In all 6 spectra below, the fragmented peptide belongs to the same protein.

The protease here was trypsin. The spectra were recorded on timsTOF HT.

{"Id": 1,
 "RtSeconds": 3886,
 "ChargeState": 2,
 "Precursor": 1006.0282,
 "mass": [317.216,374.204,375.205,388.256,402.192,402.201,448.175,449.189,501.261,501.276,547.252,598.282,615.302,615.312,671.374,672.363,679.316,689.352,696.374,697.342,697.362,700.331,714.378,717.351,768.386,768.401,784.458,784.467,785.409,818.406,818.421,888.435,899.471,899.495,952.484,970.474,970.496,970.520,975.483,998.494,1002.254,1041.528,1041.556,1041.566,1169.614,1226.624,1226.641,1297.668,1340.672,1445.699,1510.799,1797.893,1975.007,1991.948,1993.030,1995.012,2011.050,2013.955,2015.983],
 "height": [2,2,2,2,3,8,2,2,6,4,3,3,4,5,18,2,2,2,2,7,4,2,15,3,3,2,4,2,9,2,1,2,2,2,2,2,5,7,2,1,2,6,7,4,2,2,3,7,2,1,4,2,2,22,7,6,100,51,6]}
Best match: TSNVVNVAGQAADLPDAAVAK
ID confidence: 99%
Peak identities:
| m/z | ion |
|---|---|
| 317.216 | y(3)+ |
| 374.204 | a(4)+ |
| 388.256 | y(4)+ |
| 402.201 | b(4)+ |
| 501.261 | b(5)+ |
| 598.282 | b(6)-NH3+ |
| 615.312 | b(6)+ |
| 671.374 | y(7)+ |
| 696.374 | b(7)-H2O+ |
| 697.342 | b(7)-NH3+ |
| 714.378 | b(7)+ |
| 768.386 | b(8)-NH3+ |
| 784.458 | y(8)+ |
| 785.409 | b(8)+ |
| 899.471 | y(9)+ |
| 952.484 | b(10)-H2O+ |
| 970.496 | b(10)+ |
| 970.520 | y(10)+ |
| 1041.528 | b(11)+ |
| 1041.556 | y(11)+ |
| 1169.614 | y(12)+ |
| 1226.641 | y(13)+ |
| 1297.668 | y(14)+ |
| 1340.672 | b(14)+ |
| 1510.799 | y(16)+ |
| 2011.050 | p+ |

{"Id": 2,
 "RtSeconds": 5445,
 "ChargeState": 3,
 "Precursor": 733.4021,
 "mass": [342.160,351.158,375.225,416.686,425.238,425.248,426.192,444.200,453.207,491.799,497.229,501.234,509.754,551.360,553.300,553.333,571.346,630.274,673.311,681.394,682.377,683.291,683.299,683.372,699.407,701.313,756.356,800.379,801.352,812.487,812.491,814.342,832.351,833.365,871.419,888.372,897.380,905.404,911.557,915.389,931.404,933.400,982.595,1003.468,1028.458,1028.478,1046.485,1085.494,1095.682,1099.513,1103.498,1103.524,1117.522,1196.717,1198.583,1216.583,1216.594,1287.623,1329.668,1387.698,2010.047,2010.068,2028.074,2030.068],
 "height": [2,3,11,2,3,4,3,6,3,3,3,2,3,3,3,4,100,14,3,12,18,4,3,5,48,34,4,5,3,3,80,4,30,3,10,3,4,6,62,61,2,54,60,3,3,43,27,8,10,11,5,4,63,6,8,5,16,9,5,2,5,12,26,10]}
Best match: AVPASSTGEAMTLAVLQPVLDK
ID confidence: 99%
Peak identities:
| m/z | ion |
|---|---|
| 375.225 | y(3)+ |
| 425.238 | int. PVLD |
| 491.799 | y(9)++ |
| 501.234 | int. PASSTG |
| 553.333 | y(5)-H2O+ |
| 571.346 | y(5)+ |
| 681.394 | y(6)-H2O+ |
| 682.377 | y(6)-NH3+ |
| 699.407 | y(6)+ |
| 800.379 | b(9)+ |
| 812.487 | y(7)+ |
| 871.419 | b(10)+ |
| 911.557 | y(8)+ |
| 982.595 | y(9)+ |
| 1085.494 | b(12)-H2O+ |
| 1095.682 | y(10)+ |
| 1103.498 | b(12)+ |
| 1196.717 | y(11)+ |
| 1198.583 | b(13)-H2O+ |
| 1216.583 | b(13)+ |
| 1287.623 | b(14)+ |
| 2010.068 | y(20)-H2O+ |
| 2028.074 | y(20)+ |

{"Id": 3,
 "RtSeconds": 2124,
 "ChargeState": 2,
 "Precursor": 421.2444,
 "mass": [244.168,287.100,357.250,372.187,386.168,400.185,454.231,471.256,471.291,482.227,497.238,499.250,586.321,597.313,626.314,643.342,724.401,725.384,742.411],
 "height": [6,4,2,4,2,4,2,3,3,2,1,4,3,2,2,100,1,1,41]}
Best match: VVGDNLPK
ID confidence: 99%
Peak identities:
| m/z | ion |
|---|---|
| 244.168 | y(2)+ |
| 287.100 | int. GDN |
| 357.250 | y(3)+ |
| 386.168 | int. VGDN |
| 400.185 | int. GDNL |
| 471.291 | y(4)+ |
| 586.321 | y(5)+ |
| 626.314 | y(6)-NH3+ |
| 643.342 | y(6)+ |
| 724.401 | y(7)-H2O+ |
| 725.384 | y(7)-NH3+ |
| 742.411 | y(7)+ |

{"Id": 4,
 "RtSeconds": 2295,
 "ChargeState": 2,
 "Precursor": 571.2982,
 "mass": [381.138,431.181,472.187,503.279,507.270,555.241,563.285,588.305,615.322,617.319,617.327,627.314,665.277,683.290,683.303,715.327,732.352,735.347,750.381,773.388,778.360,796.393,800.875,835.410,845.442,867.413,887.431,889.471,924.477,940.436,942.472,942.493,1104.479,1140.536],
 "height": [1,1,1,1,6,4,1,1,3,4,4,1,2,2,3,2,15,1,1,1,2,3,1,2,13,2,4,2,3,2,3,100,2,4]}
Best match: AGAPLDNDQIK
ID confidence: 99%
Peak identities:
| m/z | ion |
|---|---|
| 503.279 | y(4)+ |
| 507.270 | y(9)++ |
| 555.241 | int. PLDND |
| 617.327 | y(5)+ |
| 683.303 | int. PLDNDQ |
| 715.327 | y(6)-NH3+ |
| 732.352 | y(6)+ |
| 845.442 | y(7)+ |
| 924.477 | y(8)-H2O+ |
| 942.493 | y(8)+ |

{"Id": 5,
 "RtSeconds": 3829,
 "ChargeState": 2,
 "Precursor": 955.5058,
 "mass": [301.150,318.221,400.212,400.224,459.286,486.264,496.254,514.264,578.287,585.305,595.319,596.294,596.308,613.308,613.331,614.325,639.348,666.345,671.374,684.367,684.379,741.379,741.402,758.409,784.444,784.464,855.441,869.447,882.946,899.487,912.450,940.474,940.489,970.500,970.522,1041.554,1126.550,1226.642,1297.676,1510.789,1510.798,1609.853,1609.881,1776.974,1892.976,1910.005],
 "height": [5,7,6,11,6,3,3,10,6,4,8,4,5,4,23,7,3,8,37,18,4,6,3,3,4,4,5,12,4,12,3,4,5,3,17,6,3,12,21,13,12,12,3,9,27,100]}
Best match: SNVVNVAGQAADLPDAAVAK
ID confidence: 99%
Peak identities:
| m/z | ion |
|---|---|
| 301.150 | b(3)+ |
| 400.224 | b(4)+ |
| 459.286 | y(5)+ |
| 486.264 | a(5)+ |
| 496.254 | b(5)-H2O+ |
| 514.264 | b(5)+ |
| 585.305 | y(12)++ |
| 595.319 | b(6)-H2O+ |
| 596.308 | b(6)-NH3+ |
| 613.331 | b(6)+ |
| 671.374 | y(7)+ |
| 684.367 | b(7)+ |
| 741.379 | b(8)+ |
| 784.464 | y(8)+ |
| 869.447 | b(9)+ |
| 899.487 | y(9)+ |
| 940.489 | b(10)+ |
| 970.522 | y(10)+ |
| 1041.554 | y(11)+ |
| 1126.550 | b(12)+ |
| 1226.642 | y(13)+ |
| 1297.676 | y(14)+ |
| 1510.789 | y(16)+ |
| 1609.853 | y(17)+ |
| 1910.005 | p+ |

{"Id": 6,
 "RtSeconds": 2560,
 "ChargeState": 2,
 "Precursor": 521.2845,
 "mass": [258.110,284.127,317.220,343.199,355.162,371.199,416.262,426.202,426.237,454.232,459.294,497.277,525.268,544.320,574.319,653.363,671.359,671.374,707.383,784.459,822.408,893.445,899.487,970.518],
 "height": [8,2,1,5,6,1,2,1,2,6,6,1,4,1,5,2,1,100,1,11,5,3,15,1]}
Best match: AADLPDAAVAK
ID confidence: 99%
Peak identities:
| m/z | ion |
|---|---|
| 258.110 | b(3)+ |
| 284.127 | int. PDA |
| 317.220 | y(3)+ |
| 355.162 | int. PDAA |
| 454.232 | int. PDAAV |
| 459.294 | y(5)+ |
| 525.268 | int. PDAAVA |
| 574.319 | y(6)+ |
| 653.363 | y(7)-H2O+ |
| 671.374 | y(7)+ |
| 784.459 | y(8)+ |
| 899.487 | y(9)+ |
| 970.518 | y(10)+ |

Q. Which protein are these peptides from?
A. Uncharacterized protein (A0A6M4B9K2, Pseudomonas phage).

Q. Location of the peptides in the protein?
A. VVGDNLPK (66-73), TSNVVNVAGQAADLPDAAVAK (172-192), SNVVNVAGQAADLPDAAVAK (173-192), AADLPDAAVAK (182-192), AGAPLDNDQIK (206-216), AVPASSTGEAMTLAVLQPVLDK (372-393).

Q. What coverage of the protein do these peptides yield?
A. The covered part amounts to 62 of 475 residues (13%).